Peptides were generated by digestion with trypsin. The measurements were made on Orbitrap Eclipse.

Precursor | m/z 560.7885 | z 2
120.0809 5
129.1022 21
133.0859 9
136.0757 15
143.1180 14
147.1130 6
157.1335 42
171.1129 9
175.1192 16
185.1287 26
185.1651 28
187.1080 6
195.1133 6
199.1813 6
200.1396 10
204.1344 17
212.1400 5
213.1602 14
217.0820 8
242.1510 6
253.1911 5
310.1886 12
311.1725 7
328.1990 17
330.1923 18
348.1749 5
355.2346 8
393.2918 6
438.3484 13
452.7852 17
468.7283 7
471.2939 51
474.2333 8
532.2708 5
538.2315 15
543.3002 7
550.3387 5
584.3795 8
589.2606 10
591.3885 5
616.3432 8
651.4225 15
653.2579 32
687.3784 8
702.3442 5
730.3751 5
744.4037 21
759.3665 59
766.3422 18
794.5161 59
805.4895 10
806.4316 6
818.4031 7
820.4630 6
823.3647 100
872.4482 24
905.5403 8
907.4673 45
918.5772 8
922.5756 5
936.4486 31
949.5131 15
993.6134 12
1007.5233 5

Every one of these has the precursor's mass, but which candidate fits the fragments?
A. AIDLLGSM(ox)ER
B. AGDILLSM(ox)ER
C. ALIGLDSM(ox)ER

C
How many b and y ions match? 5 for A, 2 for B and 9 for C.

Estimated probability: 0.99
Fragment annotation: y1 at 175.1192, y4 at 538.2315, y5 at 653.2579, y6 at 766.3422, y7 at 823.3647, y8 at 936.4486, y8(2+) at 468.7283, b2 at 185.1287, b4 at 355.2346, y4-CH4SO at 474.2333, y5-CH4SO at 589.2606, y6-CH4SO at 702.3442, y7-CH4SO at 759.3665, y8-CH4SO at 872.4482, a2 at 157.1335
Probably mixed in: KAQPLLPGIGK, charge 2, m/z 561.36; its peaks: y1 at 147.1130, b2 at 200.1396, y2 at 204.1344, b3 at 328.1990, y5 at 471.2939, y6 at 584.3795, b6 at 651.4225, y8 at 794.5161, b9 at 918.5772, y9 at 922.5756, y10 at 993.6134